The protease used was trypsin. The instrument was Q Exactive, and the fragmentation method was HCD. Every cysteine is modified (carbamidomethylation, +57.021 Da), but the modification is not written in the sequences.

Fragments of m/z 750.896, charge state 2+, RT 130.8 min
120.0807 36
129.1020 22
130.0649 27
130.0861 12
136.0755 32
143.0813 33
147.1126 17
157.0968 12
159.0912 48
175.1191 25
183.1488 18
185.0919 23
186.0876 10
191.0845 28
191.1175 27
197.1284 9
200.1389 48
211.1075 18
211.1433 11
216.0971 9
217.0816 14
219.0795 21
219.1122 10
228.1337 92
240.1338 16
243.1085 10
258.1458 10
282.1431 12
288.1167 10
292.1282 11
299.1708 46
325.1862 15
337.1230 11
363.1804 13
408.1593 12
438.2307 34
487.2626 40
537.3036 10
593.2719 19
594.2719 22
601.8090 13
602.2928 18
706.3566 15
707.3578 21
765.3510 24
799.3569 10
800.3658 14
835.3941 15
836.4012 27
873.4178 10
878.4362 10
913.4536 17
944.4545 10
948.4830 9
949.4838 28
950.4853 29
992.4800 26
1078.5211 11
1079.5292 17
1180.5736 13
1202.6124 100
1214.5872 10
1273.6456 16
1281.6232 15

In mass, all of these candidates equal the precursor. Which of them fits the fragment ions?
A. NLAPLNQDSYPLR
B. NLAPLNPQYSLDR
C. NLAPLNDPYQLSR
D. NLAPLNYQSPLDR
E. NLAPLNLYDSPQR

Pick E, NLAPLNLYDSPQR. Matched b and y ions stand at 8 for A, 8 for B, 8 for C, 8 for D and 11 for E.

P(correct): 99%
Assigned peaks: 136.0755 (immonium Y); 175.1191 (y1); 200.1389 (a2); 211.1075 (b2-NH3); 228.1337 (b2); 282.1431 (b3-NH3); 299.1708 (b3); 325.1862 (int(PLN)); 487.2626 (y4); 601.8090 (y10++); 602.2928 (y5); 765.3510 (y6); 878.4362 (y7); 992.4800 (y8); 1202.6124 (y10); 1273.6456 (y11)